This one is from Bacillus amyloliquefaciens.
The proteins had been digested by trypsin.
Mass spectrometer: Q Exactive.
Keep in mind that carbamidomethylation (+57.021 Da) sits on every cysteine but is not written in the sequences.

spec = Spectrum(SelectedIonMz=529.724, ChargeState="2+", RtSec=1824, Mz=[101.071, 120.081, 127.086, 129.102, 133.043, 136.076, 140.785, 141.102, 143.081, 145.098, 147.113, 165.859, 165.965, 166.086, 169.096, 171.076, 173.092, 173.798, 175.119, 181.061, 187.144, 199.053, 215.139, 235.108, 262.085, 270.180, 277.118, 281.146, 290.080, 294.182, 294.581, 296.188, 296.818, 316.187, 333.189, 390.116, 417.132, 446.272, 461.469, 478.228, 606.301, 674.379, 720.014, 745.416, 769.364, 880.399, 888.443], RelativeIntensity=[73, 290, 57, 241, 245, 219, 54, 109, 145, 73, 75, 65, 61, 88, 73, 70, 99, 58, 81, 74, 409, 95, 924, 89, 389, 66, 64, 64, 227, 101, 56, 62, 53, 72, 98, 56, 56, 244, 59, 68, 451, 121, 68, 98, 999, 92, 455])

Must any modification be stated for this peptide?
Negative.

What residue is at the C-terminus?
It is arginine (R).

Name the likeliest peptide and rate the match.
{"CEYCLTGR": 0.99}

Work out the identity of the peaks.
133.043 a(1) | 136.076 imm(Y) | 175.119 y(1) | 262.085 a(2) | 290.080 b(2) | 333.189 y(3) | 446.272 y(4) | 606.301 y(5) | 769.364 y(6) | 880.399 y(7)-H2O

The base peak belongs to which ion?
m/z 769.364 is y(6): the last 6 residues (YCLTGR), charge 1+.

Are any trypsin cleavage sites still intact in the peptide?
Zero.

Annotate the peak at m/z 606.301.
You are looking at y(5) at m/z 606.301, which corresponds to the last 5 residues (CLTGR), charge 1+.

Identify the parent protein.
Alcohol dehydrogenase (adhP, A0AAP3YGJ6), residues 92 to 99 (not unique: other genes encoding it, 1).